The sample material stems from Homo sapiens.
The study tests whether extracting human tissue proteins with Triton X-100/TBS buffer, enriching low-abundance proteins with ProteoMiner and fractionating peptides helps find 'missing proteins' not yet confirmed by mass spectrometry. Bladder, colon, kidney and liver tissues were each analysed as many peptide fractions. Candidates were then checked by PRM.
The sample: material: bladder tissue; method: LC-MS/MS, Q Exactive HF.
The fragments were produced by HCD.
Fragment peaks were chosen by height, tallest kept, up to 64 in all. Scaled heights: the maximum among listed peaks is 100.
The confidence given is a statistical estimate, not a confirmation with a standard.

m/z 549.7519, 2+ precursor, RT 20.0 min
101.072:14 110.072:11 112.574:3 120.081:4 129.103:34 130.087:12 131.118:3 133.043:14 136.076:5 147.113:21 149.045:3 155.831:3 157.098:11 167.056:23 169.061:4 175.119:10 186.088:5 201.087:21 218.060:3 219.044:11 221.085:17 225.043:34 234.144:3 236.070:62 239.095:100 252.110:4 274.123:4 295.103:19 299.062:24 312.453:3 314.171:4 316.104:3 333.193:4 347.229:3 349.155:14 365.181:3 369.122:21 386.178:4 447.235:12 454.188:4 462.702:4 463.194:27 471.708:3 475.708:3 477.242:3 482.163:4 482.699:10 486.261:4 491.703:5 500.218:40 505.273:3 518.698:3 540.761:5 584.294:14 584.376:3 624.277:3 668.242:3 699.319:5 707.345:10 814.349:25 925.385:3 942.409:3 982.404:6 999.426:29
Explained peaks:
- 147.113: y1 +K
- 333.193: y2 +W
- 447.235: y3 +N
- 584.294: y4 +H
- 699.319: y5 +D
- 814.349: y6 +D
- 942.409: y7 +Q
- 471.708: y7^2
- 999.426: y8 +G
- 500.218: y8^2
- 157.098: b2 +VG
- 130.087: y1-NH3
- 925.385: y7-NH3
- 462.702: y7-H2O^2
- 463.194: y7-NH3^2
- 982.404: y8-NH3
- 491.703: y8-NH3^2
- 129.103: a2
- 482.163: internal-DDHN
- 101.072: imm Q
- 110.072: imm H
Candidate: VGQDDHNWK
Match probability: 99%
Error: +0.2 ppm | Matched intensity: 37% | Neutral mass: 1097.489 Da | Order taken from the database: none